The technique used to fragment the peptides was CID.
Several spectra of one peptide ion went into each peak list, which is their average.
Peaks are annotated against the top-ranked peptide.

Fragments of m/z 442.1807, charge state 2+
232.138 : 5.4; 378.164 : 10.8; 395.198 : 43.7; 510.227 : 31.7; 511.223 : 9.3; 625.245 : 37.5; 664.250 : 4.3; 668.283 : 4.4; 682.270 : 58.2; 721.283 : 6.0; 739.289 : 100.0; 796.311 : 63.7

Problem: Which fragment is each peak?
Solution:
ion	m/z
y(2)	232.138
y(3)	395.198
y(4)	510.227
y(4) iso1	511.223
y(5)	625.245
y(6)-H2O	664.250
y(6)	682.270
y(7)-H2O	721.283
y(7)	739.289
y(8)	796.311

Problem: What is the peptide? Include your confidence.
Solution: SGGGDDYGR [secure, 99%]

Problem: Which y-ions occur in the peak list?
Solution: y2, y3, y4, y5, y6, y7 and y8.

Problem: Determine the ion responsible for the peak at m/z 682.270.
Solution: Peak m/z 682.270 -> y(6): the last 6 residues (GDDYGR), charge 1+.